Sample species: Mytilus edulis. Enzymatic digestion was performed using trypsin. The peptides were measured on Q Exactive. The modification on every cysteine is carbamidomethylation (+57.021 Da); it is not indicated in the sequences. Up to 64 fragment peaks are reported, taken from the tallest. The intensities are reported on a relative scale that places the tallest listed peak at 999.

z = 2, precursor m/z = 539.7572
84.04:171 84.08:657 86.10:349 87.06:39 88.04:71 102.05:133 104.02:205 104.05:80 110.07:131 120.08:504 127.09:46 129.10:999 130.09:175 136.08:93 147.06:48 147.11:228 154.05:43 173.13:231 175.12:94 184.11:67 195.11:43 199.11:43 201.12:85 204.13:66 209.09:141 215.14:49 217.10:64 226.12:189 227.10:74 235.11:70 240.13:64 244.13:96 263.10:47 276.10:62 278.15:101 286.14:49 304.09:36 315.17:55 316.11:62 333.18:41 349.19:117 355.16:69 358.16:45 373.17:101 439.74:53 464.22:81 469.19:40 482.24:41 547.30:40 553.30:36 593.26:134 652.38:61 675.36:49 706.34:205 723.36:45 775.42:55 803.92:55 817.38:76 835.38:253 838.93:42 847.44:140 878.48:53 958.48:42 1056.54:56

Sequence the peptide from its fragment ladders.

With m/z 539.7572 and charge 2+, the precursor has a neutral mass of 1077.500 Da.

With water plus a proton (19.018) as the starting point, the y ladder from the C-terminus reads:
y1 147.11: +128.09 = K
y2 278.15: +131.04 = M
y3 349.19: +71.04 = A
y4 464.22: +115.03 = D
y5 593.26: +129.04 = E
y6 706.34: +113.08 = L/I
y7 835.38: +129.04 = E
What remains between the final y ion and the whole peptide (MH+)? 243.13 = perhaps D + K, or R + S (order unknown)

b series read N-terminus first; origin at a proton (1.007):
b2 244.13: +243.12 = perhaps D + K, or R + S (order unknown)
b3 373.17: +129.04 = E

The steps fix [243.12]ELEDAMK, where a mass stands for residues that they leave open. Each L may be isoleucine.

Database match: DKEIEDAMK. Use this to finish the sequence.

- DK: calculated 243.122, observed 243.12
Calculated mass 1077.501 Da; observed 1077.500 Da.

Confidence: firm, 99%
What each peak is:
ion	m/z
imm. E-H2O	84.04
imm. K-NH3	84.08
imm. L/I	86.10
a1	88.04
imm. E	102.05
imm. M	104.05
y1-H2O	129.10
y1-NH3	130.09
y1	147.11
b2-H2O	226.12
b2-NH3	227.10
b2	244.13
y2	278.15
internal EDA	316.11
y3	349.19
b3-H2O	355.16
internal IED	358.16
b3	373.17
y4	464.22
y8²⁺	482.24
y5	593.26
y6	706.34
y7-H2O	817.38
y7	835.38